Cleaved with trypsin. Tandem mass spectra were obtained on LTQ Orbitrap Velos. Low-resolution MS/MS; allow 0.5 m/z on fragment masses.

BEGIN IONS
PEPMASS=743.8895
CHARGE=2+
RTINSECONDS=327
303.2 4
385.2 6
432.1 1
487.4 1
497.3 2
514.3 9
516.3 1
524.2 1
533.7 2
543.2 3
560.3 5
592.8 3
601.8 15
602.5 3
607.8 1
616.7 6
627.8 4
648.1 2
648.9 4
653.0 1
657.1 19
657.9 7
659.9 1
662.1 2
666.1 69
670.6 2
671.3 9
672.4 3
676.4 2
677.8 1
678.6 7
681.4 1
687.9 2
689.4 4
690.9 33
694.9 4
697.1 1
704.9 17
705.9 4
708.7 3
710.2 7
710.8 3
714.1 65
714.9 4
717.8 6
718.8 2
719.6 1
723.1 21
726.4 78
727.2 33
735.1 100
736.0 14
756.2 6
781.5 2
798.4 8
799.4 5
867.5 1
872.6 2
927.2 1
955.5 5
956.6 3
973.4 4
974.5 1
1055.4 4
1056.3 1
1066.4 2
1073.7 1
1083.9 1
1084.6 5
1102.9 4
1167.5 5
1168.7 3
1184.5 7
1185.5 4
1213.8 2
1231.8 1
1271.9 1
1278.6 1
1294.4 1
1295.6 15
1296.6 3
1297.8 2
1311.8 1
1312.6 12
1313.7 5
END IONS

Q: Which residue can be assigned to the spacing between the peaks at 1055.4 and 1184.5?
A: For a gap of 129.1, the match is glutamate (E), with residue mass 129.0.

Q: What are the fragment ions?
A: [(303.2, "y2"), (385.2, "b3"), (514.3, "b4"), (560.3, "y4"), (657.1, "b10²⁺ or y10-H2O²⁺"), (666.1, "y10²⁺"), (671.3, "y5-H2O"), (689.4, "y5"), (735.1, "precursor-H2O²⁺"), (798.4, "b6"), (799.4, "b6+i"), (955.5, "y7-H2O"), (956.6, "y7-H2O+i"), (1055.4, "b8"), (1056.3, "b8+i"), (1084.6, "y8-H2O"), (1167.5, "b9-NH3"), (1168.7, "b9-NH3+i"), (1184.5, "b9"), (1185.5, "b9+i"), (1295.6, "b10-NH3"), (1296.6, "b10-NH3+i"), (1312.6, "b10")]

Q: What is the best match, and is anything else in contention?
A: RVEEQREQEKR
Confidence: 99%
Runners-up: none close

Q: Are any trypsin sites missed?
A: Cleavage was missed after R1, R6 and K10, for a total of 3.

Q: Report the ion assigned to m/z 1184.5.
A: At m/z 1184.5 the ion is b9, which denotes the first 9 residues (RVEEQREQE), charge 1+.